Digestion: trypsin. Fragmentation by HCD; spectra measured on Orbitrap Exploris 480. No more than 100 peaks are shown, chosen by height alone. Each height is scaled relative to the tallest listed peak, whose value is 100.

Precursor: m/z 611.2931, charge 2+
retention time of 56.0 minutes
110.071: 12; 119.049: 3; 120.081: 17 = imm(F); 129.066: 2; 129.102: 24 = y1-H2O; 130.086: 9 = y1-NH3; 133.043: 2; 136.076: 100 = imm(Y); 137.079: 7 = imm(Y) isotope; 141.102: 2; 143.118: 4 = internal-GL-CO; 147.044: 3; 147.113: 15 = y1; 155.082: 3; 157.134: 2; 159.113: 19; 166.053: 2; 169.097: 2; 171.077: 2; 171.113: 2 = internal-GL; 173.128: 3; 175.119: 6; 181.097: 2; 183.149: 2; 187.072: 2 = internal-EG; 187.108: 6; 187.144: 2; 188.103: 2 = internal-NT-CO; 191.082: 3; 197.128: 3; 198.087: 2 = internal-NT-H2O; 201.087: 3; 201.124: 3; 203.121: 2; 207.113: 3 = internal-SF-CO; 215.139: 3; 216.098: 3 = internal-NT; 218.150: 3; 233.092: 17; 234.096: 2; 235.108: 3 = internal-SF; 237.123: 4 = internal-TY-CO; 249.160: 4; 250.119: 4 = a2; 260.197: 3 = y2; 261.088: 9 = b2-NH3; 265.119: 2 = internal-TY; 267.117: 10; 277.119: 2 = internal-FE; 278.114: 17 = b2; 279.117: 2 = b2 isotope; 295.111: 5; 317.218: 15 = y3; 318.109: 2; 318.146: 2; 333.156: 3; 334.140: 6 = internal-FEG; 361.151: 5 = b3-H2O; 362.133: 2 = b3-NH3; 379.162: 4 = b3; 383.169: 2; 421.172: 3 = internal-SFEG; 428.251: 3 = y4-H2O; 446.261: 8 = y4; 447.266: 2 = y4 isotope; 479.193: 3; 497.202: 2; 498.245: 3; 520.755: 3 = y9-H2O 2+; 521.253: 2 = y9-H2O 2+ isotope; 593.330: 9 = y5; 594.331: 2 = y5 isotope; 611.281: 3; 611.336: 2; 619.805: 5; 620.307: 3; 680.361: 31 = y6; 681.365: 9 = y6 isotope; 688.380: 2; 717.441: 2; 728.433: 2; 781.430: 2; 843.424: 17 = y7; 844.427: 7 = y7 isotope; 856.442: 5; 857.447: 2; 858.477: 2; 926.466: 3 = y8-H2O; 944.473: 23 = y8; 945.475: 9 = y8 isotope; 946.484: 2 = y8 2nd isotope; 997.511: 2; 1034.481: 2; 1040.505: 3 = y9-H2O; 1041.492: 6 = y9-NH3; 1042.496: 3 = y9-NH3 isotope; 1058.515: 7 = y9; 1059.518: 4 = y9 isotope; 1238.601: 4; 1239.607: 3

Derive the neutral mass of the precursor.
1220.572 Da [(m/z − 1.00728) × 2].

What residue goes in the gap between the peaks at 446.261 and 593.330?
Observed difference: 147.069. Matching residue: phenylalanine (F). Residue mass: 147.068.

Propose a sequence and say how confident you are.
{"YNTYSFEGLK": 0.99}

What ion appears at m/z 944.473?
m/z 944.473 corresponds to y8, i.e. the last 8 residues (TYSFEGLK), charge 1+.